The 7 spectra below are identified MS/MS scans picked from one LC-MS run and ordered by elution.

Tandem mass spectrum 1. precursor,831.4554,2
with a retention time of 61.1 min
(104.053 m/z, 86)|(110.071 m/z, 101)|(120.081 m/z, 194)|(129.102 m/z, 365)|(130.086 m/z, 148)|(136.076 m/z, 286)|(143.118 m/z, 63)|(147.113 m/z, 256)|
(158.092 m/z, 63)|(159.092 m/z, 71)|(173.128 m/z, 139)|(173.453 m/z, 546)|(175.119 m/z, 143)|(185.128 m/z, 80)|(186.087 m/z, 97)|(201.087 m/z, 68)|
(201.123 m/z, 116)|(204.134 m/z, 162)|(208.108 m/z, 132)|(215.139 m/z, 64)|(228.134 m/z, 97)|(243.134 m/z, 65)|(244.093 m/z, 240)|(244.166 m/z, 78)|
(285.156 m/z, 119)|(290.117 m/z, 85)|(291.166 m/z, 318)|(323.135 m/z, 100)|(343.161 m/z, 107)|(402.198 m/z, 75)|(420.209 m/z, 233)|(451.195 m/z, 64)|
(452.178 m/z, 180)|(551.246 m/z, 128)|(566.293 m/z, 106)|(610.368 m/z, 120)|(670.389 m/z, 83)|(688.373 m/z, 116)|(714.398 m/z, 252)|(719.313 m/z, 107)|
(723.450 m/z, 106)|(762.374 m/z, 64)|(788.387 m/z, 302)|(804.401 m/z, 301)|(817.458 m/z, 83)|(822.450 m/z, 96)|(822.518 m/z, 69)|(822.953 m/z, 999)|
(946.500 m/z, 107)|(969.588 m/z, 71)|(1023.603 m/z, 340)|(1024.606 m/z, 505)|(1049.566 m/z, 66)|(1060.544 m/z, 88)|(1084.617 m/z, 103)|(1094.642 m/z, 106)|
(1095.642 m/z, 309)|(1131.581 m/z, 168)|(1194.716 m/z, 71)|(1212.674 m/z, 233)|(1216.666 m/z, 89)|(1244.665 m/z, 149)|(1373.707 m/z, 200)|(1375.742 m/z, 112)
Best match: QPNEVAPIVPPLMTR
Conf.: good
Other contenders: none close
Mods: none
Error: -0.5 ppm
Order not fixed by the main ion series: Q1-V5, P7-V9, P10-T14
Identified fragments:
822.953 → precursor-NH3²⁺
1023.603 → y9
714.398 → y6
452.178 → b4-NH3
175.119 → y1
208.108 → b2-H2O
551.246 → b5-NH3
343.161 → int(NEV)
1094.642 → y10
323.135 → b3-NH3
822.450 → precursor-H2O²⁺
104.053 → imm. M
451.195 → b4-H2O
158.092 → y1-NH3

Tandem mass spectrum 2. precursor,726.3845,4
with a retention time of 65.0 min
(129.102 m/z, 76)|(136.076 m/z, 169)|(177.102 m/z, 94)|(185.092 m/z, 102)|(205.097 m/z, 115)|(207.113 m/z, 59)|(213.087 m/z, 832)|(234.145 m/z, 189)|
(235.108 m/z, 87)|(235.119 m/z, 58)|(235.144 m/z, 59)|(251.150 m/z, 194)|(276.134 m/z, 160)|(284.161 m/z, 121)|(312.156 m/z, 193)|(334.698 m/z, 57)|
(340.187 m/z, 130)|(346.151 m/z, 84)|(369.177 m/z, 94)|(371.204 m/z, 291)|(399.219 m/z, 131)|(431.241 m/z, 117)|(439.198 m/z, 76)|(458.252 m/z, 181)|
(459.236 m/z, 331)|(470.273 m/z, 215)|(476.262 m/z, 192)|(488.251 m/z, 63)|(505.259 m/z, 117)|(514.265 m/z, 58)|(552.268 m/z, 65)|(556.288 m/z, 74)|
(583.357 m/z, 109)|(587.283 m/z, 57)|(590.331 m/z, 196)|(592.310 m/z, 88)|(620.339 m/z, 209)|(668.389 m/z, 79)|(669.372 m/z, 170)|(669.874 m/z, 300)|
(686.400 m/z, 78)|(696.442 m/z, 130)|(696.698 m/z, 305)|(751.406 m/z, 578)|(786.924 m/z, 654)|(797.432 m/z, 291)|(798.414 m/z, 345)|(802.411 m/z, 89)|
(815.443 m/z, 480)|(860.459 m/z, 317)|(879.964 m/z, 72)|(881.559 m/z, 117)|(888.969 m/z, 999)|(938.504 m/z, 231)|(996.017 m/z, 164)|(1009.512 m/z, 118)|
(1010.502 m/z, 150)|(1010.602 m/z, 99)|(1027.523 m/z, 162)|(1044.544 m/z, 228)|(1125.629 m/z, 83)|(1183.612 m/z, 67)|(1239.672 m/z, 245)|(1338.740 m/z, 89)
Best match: QPHLPLEPDVGFAYVNDEGKLIVHSK
Conf.: firm
Other contenders: none close
Mods: none
Error: +2.2 ppm
Order not fixed by the main ion series: Q1-L4, P5-L6, G19-K20, S25-K26
Identified fragments:
888.969 → y16²⁺
213.087 → int(PD)
786.924 → y14²⁺
751.406 → y13²⁺
815.443 → b7
798.414 → b7-NH3
459.236 → b4-NH3
860.459 → y15²⁺
696.698 → y19³⁺
669.874 → y12²⁺
797.432 → b7-H2O
371.204 → y3
1239.672 → y11
938.504 → y17²⁺
1044.544 → y19²⁺
470.273 → y4
620.339 → y11²⁺
251.150 → int(HL)
312.156 → int(PDV)
476.262 → b4
234.145 → y2
458.252 → b4-H2O
669.372 → b6-NH3
136.076 → imm. Y
996.017 → y18²⁺
1027.523 → b9
276.134 → int(GFA)
1010.502 → b9-NH3
399.219 → b7-H2O²⁺
340.187 → int(PLE)
696.442 → y6
1009.512 → b9-H2O
505.259 → b9-H2O²⁺
881.559 → y8
205.097 → int(GF)
583.357 → y5
185.092 → int(PD-CO)
1010.602 → y9
369.177 → int(PDVG)
177.102 → y3-H2O²⁺
1338.740 → y12
592.310 → b11²⁺
235.108 → int(AY)
346.151 → b3-NH3
1125.629 → y10
668.389 → b6-H2O
686.400 → b6
129.102 → y1-H2O
439.198 → int(GFAY)
556.288 → b5-NH3
879.964 → y16-H2O²⁺
1183.612 → b11
552.268 → int(PLEPD)
207.113 → int(AY-CO)
235.119 → int(PH)
514.265 → b9²⁺
334.698 → b6-H2O²⁺
587.283 → int(PDVGFA)

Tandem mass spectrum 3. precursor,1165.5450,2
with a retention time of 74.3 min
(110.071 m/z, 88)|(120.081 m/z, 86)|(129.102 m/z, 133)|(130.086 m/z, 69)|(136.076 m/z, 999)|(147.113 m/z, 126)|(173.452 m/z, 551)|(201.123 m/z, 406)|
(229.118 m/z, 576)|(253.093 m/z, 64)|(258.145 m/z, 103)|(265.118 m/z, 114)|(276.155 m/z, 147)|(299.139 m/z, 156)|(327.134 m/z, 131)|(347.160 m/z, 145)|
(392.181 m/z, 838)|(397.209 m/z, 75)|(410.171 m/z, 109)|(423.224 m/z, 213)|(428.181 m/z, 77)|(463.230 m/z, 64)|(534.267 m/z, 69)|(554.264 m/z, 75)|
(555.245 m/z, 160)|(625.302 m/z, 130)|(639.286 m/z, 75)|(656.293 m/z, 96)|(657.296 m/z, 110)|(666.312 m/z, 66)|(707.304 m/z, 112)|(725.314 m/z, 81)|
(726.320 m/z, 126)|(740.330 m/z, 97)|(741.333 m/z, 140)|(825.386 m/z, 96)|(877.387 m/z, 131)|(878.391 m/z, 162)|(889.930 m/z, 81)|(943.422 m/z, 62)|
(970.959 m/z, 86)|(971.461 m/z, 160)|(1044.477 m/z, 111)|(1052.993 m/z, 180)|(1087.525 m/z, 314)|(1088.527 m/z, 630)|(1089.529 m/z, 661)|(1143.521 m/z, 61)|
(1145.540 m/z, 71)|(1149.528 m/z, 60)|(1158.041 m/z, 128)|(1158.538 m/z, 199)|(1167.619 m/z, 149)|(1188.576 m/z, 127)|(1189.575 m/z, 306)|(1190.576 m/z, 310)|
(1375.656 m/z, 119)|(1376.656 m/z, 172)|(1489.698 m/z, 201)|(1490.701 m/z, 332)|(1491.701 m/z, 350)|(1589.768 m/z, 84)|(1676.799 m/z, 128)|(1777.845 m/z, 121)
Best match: DIYYTSVNWTPLHDAMFEK
Conf.: firm
Other contenders: none close
Mods: none
Error: +1.3 ppm
Order not fixed by the main ion series: D1-I2, S6-W9, P11-L12
Identified fragments:
136.076 → imm. Y
392.181 → b3
229.118 → b2
201.123 → a2
1087.525 → y9
423.224 → y3
555.245 → b4
276.155 → y2
129.102 → y1-H2O
877.387 → y7
625.302 → y5
1188.576 → y10
147.113 → y1
410.171 → int(YYT-H2O)
258.145 → y2-H2O
740.330 → y6
656.293 → b5
110.071 → imm. H
120.081 → imm. F
725.314 → b6-H2O
428.181 → int(YYT)
554.264 → y4
130.086 → y1-NH3
534.267 → int(PLHDA)
463.230 → int(PLHD)

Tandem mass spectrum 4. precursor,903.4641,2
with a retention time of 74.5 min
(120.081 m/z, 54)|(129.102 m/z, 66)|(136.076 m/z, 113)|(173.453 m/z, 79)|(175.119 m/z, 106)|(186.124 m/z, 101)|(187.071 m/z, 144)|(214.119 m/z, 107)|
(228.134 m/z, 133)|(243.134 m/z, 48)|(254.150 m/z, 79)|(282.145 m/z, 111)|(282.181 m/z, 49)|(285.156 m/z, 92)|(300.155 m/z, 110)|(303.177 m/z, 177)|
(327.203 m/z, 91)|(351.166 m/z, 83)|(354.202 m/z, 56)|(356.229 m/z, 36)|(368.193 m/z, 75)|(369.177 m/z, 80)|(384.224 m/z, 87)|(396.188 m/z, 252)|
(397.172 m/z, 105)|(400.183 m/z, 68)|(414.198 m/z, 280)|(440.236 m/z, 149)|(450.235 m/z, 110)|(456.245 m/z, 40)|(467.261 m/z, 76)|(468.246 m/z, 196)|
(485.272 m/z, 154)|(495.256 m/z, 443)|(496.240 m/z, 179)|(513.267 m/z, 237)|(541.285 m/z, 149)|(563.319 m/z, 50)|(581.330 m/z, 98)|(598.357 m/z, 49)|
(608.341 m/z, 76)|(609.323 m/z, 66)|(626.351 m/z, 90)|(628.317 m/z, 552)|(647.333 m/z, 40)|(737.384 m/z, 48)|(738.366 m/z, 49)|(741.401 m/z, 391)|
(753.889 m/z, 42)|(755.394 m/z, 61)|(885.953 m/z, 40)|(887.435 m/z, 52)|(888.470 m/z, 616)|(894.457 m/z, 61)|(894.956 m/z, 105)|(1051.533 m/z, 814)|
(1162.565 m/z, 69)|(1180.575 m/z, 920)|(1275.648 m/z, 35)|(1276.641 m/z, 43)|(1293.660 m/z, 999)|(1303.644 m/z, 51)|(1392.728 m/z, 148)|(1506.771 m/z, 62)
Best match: EGLNVLEYFISTHGAR
Conf.: firm
Other contenders: none close
Mods: none
Error: +1.6 ppm
Order not fixed by the main ion series: E1-G2, G14-A15
Identified fragments:
1293.660 → y11
1180.575 → y10
1051.533 → y9
888.470 → y8
628.317 → y6
495.256 → b5-H2O
741.401 → y7
414.198 → b4
396.188 → b4-H2O
513.267 → b5
496.240 → b5-NH3
303.177 → y3
485.272 → a5
541.285 → y5
440.236 → y4
1392.728 → y12
187.071 → b2
228.134 → int(LN)
136.076 → imm. Y
282.145 → b3-H2O
300.155 → b3
214.119 → int(NV)
175.119 → y1
894.956 → precursor-NH3²⁺
397.172 → b4-NH3
186.124 → int(NV-CO)
285.156 → int(GLN)
327.203 → int(LNV)
626.351 → b6
384.224 → int(GLNV)
608.341 → b6-H2O
1162.565 → y10-H2O
609.323 → b6-NH3
1506.771 → y13
894.457 → precursor-H2O²⁺
755.394 → b7
120.081 → imm. F
598.357 → a6
738.366 → b7-NH3
243.134 → int(LE)
737.384 → b7-H2O
1276.641 → y11-NH3
753.889 → y13²⁺
647.333 → y11²⁺
456.245 → int(NVLE)
1275.648 → y11-H2O

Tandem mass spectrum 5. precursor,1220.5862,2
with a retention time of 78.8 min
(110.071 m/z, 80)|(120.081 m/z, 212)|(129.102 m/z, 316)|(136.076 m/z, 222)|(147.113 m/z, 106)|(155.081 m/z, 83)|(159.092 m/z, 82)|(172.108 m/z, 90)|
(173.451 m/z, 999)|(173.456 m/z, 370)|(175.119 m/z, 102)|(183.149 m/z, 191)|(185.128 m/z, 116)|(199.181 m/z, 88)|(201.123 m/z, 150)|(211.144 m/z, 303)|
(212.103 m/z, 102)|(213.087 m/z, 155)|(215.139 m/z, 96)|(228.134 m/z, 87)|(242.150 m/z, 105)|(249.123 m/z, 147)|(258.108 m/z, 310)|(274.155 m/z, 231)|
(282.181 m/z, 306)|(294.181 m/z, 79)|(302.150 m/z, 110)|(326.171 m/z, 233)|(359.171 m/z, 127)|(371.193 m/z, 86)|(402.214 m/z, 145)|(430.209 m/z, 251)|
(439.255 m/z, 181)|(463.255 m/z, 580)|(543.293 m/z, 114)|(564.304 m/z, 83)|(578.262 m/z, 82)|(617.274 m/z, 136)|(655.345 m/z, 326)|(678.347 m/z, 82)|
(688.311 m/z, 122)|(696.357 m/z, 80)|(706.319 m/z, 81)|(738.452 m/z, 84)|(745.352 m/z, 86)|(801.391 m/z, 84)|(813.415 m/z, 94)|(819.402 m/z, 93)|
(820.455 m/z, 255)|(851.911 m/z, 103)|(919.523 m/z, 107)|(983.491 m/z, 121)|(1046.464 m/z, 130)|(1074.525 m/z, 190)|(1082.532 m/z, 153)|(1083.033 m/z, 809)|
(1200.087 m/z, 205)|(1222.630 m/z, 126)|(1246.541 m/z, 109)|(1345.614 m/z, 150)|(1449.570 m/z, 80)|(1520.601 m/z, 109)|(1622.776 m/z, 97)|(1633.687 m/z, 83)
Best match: EFPGFGALSDNADEAVKQTPLAY
Conf.: good
Other contenders: none close
Mods: none
Error: -0.6 ppm
Order not fixed by the main ion series: E1-F2, P3-F5, G6-A7, S9-A15, K17-Q18, P20-Y23
Identified fragments:
463.255 → y4
282.181 → int(PLA)
820.455 → y7
430.209 → int(PGFGA)
136.076 → imm. Y
120.081 → imm. F
1082.532 → y21²⁺
249.123 → a2
617.274 → b6-H2O
359.171 → int(PGFG)
688.311 → b7-H2O
543.293 → int(PGFGAL)
302.150 → int(FPG)
919.523 → y8
242.150 → int(GAL)
819.402 → b8
801.391 → b8-H2O
564.304 → y5
578.262 → b5
706.319 → b7

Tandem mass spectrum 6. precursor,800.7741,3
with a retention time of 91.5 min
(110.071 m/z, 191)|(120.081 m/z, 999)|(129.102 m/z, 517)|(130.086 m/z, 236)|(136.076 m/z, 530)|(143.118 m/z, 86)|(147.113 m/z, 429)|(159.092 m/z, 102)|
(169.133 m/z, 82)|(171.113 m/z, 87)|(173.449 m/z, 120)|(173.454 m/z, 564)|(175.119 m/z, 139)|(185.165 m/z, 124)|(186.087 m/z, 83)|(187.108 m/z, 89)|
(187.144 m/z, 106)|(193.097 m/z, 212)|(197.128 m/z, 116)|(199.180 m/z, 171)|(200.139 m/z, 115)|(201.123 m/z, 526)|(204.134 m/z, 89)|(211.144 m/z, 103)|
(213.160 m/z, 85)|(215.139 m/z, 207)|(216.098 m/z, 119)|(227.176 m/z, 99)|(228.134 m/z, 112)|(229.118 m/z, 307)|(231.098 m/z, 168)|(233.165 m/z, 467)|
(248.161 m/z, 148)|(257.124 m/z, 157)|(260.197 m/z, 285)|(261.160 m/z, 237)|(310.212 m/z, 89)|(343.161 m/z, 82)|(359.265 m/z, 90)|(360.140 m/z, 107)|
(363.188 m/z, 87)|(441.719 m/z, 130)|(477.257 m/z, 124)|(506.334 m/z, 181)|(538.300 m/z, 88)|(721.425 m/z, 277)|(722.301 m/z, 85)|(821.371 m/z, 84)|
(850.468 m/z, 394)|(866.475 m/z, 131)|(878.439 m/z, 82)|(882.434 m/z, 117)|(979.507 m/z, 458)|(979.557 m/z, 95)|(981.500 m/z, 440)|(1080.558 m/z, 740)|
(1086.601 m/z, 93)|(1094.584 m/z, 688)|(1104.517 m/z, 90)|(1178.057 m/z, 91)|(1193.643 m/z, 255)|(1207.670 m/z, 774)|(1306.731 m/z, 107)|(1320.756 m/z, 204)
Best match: DLSQITSHVLLITEESQFVIK
Conf.: firm
Other contenders: none close
Mods: none
Error: +2.4 ppm
Order not fixed by the main ion series: D1-L2, S3-H8, S16-Q17
Identified fragments:
120.081 → imm. F
1207.670 → b11
1080.558 → y9
1094.584 → b10
201.123 → a2
129.102 → y1-H2O
979.507 → y8
981.500 → b9
147.113 → y1
850.468 → y7
229.118 → b2
260.197 → y2
721.425 → y6
1193.643 → y10
130.086 → y1-NH3
215.139 → int(IT)
1320.756 → b12
110.071 → imm. H
506.334 → y4
199.180 → int(LL-CO)
231.098 → int(TE)
441.719 → b8²⁺
185.165 → int(VL-CO)
216.098 → int(SQ)
882.434 → b8
197.128 → int(IT-H2O)
360.140 → int(TEE)
1306.731 → y11
187.144 → int(IT-CO)
227.176 → int(LL)
1086.601 → y19²⁺
359.265 → y3
213.160 → int(VL)

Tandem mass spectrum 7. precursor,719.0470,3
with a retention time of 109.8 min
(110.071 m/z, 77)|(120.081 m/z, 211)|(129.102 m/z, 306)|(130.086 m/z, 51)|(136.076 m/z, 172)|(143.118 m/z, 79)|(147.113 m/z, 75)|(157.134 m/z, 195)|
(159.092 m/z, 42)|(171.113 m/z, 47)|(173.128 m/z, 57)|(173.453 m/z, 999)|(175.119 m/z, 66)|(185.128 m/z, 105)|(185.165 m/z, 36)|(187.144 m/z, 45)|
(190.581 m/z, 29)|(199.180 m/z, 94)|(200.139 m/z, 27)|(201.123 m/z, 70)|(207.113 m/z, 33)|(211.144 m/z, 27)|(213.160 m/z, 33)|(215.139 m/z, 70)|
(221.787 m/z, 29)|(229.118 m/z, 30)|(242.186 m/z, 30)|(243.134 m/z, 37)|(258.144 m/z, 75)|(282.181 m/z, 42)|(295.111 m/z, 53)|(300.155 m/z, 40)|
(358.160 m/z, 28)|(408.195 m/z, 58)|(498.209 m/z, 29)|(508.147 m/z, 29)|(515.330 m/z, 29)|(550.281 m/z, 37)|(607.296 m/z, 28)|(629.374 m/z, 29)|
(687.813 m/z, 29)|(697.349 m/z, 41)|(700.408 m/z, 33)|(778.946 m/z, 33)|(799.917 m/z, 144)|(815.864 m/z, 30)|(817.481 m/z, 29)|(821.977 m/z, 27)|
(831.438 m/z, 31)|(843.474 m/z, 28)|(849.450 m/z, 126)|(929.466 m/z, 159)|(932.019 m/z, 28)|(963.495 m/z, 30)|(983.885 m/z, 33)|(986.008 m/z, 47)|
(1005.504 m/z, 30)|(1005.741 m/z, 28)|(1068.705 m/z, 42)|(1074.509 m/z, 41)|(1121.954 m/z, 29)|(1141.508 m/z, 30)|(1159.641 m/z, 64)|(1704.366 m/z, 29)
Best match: ALLC[Carbamidomethyl]VGNELRGDDGVAIAVGR
Conf.: good
Other contenders: none close
Mods: carbamidomethylation on C4
Error: -1.1 ppm
Order not fixed by the main ion series: A1-L2, G6-A16, I17-G20
Identified fragments:
157.134 → a2
929.466 → y18²⁺
799.917 → y16²⁺
849.450 → y17²⁺
185.128 → b2
175.119 → y1
986.008 → y19²⁺
515.330 → y5

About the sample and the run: The study's record names Sulfurospirillum multivorans and Sulfurospirillum cavolei NBRC 109482. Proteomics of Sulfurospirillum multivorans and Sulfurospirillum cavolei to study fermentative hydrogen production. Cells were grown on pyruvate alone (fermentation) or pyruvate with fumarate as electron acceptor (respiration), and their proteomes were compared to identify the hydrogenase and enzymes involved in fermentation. Experimental condition: material: cells; extract: crude extract, short SDS gel cleanup. The protein sample was treated with trypsin for digestion. Fragmentation by HCD; spectra measured on Orbitrap Fusion.